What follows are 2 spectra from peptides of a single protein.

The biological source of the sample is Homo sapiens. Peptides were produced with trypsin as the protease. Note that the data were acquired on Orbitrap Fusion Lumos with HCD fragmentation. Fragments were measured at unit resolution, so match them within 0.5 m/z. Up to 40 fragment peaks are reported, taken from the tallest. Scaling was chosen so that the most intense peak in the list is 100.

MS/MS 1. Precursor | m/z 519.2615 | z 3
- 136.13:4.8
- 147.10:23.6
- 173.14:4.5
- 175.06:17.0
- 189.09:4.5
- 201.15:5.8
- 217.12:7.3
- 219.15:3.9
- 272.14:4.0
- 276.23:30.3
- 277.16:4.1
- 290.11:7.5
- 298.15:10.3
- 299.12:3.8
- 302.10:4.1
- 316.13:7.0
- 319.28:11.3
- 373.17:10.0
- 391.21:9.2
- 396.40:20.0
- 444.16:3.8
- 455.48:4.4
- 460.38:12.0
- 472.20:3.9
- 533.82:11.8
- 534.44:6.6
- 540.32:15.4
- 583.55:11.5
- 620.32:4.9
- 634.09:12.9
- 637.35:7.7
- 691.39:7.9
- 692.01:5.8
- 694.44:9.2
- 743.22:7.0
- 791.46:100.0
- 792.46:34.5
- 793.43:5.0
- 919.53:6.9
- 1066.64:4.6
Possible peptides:
- ACDTVFKPGPPGNPR [0.99]
Labelled peaks: y_8 = 791.46; y_8+i = 792.46; a_2 = 147.10; y_8^2 = 396.40; b_2 or y_1 = 175.06; y_5 = 540.32; y_12^2 or b_13-H2O^2 = 634.09; b_9^2 or y_9^2 = 460.38; y_10^2 = 533.82; y_11^2 = 583.55; y_6^2 or b_6^2 = 319.28; b_4-H2O = 373.17; b_4 = 391.21; y_7 = 694.44; b_3 = 290.11; y_10 = 1066.64; b_5-H2O = 472.20

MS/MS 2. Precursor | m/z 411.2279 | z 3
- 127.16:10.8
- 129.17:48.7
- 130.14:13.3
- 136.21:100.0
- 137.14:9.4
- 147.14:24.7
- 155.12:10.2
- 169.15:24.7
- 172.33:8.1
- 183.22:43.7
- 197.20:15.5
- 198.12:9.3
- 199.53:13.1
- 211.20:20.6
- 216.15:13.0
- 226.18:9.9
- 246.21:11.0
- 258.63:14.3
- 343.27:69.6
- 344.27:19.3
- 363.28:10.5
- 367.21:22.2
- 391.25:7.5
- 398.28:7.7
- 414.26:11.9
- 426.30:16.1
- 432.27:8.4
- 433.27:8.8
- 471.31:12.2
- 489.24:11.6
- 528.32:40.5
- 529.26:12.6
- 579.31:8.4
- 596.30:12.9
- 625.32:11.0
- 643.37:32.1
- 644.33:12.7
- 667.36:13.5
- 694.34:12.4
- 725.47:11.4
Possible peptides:
- SKPIYDGGAPVK [0.99]
Labelled peaks: Imm-Y = 136.21; y_3 = 343.27; y_1-H2O = 129.17; y_6 = 528.32; y_7 = 643.37; y_1 = 147.14; b_4 = 426.30; b_2 = 216.15; y_7+i = 644.33; y_6+i = 529.26; y_5 = 471.31; y_4 = 414.26; y_2 = 246.21; y_3^2 = 172.33; a_4 = 398.28

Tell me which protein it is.
Titin (TTN, Q8WZ42).